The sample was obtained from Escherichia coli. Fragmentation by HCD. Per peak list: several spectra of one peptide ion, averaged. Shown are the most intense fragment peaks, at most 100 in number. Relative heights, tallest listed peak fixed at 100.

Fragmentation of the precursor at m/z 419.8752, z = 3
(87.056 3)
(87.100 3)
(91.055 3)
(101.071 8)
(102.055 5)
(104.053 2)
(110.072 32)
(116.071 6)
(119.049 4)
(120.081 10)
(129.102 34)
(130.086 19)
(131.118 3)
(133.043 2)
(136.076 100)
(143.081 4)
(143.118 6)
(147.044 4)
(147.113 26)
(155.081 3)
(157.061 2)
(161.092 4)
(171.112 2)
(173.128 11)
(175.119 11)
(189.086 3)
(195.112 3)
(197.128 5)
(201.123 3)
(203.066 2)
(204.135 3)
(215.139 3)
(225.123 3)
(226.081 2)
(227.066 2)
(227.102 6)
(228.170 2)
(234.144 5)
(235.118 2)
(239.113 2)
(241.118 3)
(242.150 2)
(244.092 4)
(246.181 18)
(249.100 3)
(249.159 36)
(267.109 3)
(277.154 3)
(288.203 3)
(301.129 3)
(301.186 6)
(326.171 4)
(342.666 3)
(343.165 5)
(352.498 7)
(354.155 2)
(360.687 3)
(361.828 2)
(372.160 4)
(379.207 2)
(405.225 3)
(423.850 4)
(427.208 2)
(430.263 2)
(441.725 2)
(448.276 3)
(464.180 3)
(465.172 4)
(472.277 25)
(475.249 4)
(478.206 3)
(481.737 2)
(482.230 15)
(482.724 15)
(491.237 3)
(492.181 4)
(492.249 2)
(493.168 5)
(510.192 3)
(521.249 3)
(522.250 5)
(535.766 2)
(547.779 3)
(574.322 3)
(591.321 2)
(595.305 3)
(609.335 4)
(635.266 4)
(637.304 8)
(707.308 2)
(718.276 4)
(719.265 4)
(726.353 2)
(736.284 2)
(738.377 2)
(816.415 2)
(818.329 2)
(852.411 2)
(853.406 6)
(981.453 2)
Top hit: YIQDQ[+0.9840]HPEVK (confident, 98%)
Mods: deamidation on Q5 | Chemical formula: C56H84N14O19 | Calculated monoisotopic mass: 1256.6037 Da | Matched intensity: 61% | Protein match: ABC transporter arginine-binding protein 1 (artJ, P30860) | Residues: 140-149
Matched peaks: 101.071 imm Q, 102.055 imm E, 110.072 imm H, 129.102 y1-18, 130.086 y1-17, 136.076 imm Y, 147.113 y1, 227.102 internal PE, 228.170 y2-18, 235.118 internal HP, 239.113 internal Q[+0.9840]H-28, 242.150 internal IQ, 244.092 internal QD, 246.181 y2, 249.159 a2, 267.109 internal Q[+0.9840]H, 277.154 b2, 326.171 internal PEV, 360.687 y6-18(2+), 427.208 y7(2+), 472.277 y4, 482.230 y8-18(2+), 482.724 y8-17(2+), 491.237 y8(2+), 510.192 internal QDQ[+0.9840]H, 547.779 y9(2+), 591.321 y5-18, 609.335 y5, 738.377 y6, 853.406 y7, 981.453 y8